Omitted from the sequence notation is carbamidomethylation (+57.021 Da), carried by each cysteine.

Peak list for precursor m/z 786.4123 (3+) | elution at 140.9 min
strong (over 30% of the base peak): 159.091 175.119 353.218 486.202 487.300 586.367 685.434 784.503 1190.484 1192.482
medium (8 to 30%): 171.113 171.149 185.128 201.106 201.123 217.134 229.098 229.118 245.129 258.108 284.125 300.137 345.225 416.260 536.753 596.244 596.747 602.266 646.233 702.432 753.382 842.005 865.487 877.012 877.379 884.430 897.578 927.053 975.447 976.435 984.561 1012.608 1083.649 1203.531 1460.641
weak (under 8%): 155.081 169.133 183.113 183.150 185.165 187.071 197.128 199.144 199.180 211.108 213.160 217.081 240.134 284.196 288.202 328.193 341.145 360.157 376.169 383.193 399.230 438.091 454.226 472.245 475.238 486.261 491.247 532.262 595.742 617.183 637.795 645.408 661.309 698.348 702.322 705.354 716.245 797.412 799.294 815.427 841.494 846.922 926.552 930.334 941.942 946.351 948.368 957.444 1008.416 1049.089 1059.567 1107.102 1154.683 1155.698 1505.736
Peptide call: VTGIDTDLCPMAADLVVVAAGIR
Assignment confidence: 0.99
Elemental formula: C101H173N27O33S2
Monoisotopic mass: 2356.2131 Da
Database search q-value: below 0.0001
Protein: Fructosyl-amino acid oxidase, putative (SPO1303, Q5LTV9)
Organism: Ruegeria pomeroyi
Measured neutral mass: 2356.215 Da
Residues the ladder does not order: V1-T2, G3-D5, T6-D7, P10-M11
Peak identities: {"y7": 685.434, "y6": 586.367, "y8": 784.503, "b4-H2O": 353.218, "y5": 487.300, "y1": 175.119, "DLCP internal": 486.202, "b2": 201.123, "b9": 975.447, "y4": 416.260, "y3": 345.225, "AAD internal": 258.108, "y11": 1083.649, "y9": 897.578, "b14": 1460.641, "y10": 1012.608, "PMA internal": 300.137, "VV-CO internal": 171.149, "b11": 1203.531, "ID internal": 229.118, "PM internal": 229.098, "PM-CO internal": 201.106, "VV internal": 199.144, "b2-H2O": 183.113, "b7": 702.322, "y12": 1154.683, "b3-H2O": 240.134, "y4-NH3": 399.230, "b9-H2O": 957.444, "y2": 288.202, "DT internal": 217.081, "AD internal": 187.071, "b8-H2O": 797.412, "LV internal": 213.160, "b8": 815.427, "LV-CO internal": 185.165, "y3-NH3": 328.193, "b5": 486.261}
Another precursor seems to contribute: VALITEGPTLIELMSEEGWNR, 3+, precursor 786.74. Ions: b2 171.113, b3 284.196, y3 475.238, y4 532.262, y5 661.309, y7 877.379, y8 1008.416

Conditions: The study's record names Alteromonas macleodii and Ruegeria pomeroyi DSS-3. Experimental condition: strain: DSS-3; material: cells; medium: acetate. The protein sample was treated with trypsin for digestion. Analysis was carried out on Orbitrap Fusion.